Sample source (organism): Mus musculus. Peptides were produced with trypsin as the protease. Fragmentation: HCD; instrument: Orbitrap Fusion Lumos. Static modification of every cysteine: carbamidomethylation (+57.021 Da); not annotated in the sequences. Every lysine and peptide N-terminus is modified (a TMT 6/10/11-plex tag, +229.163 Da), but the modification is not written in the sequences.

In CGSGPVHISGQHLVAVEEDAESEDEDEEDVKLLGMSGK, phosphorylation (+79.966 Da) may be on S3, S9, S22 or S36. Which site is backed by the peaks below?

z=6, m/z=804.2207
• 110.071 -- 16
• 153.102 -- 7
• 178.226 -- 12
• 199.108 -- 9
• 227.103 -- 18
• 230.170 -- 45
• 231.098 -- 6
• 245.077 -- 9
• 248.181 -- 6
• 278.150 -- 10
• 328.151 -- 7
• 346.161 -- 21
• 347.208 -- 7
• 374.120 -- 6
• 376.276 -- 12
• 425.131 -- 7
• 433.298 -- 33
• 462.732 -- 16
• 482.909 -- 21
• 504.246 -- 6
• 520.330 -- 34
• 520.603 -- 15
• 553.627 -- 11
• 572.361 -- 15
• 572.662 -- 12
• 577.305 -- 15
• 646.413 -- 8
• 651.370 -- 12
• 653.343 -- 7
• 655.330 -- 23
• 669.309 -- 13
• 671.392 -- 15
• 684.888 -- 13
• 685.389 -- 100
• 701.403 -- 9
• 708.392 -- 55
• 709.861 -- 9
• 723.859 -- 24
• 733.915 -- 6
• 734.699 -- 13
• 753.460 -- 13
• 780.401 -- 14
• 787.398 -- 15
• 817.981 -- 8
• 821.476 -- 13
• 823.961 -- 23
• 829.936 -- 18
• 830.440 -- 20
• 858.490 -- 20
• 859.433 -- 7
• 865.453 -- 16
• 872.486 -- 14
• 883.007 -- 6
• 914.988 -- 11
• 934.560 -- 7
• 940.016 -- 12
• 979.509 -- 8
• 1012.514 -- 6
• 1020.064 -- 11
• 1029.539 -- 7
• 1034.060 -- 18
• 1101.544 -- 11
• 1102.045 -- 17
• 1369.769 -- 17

Site assignment: S22 (CGSGPVHISGQHLVAVEEDAES[Phospho]EDEDEEDVKLLGMSGK). The site that agrees with b12³⁺ at 482.909, b11²⁺ at 655.330 and b12²⁺ at 723.859 is S22 and not S9. Looking at y3 at 520.330, y5 at 708.392 and y10²⁺ at 753.460, the match is with S22, not with S36. The fragment evidence, b12³⁺ at 482.909, b11²⁺ at 655.330 and b12²⁺ at 723.859, agrees with S22 but not with S3.

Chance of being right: 98%
Fragment annotation:
110.07 → immonium H
230.17 → tag ion
245.08 → internal ED
374.12 → internal EED
376.28 → y1
433.30 → y2
462.73 → b7²⁺
482.91 → b12³⁺
520.33 → y3
520.60 → b13³⁺
553.63 → b14³⁺
572.36 → internal DVK
577.31 → b15³⁺
646.41 → y8²⁺
651.37 → y4
653.34 → b17³⁺
655.33 → b11²⁺
701.40 → internal EDVK
708.39 → y5
723.86 → b12²⁺
734.70 → b19³⁺
753.46 → y10²⁺
780.40 → b13²⁺
787.40 → b6
817.98 → y11²⁺
821.48 → y6
829.94 → b14²⁺
830.44 → b14²⁺ M+1
865.45 → b15²⁺
914.99 → b16²⁺
934.56 → y7
940.02 → y13²⁺
979.51 → b17²⁺
1101.54 → b19²⁺
1102.05 → b19²⁺ M+1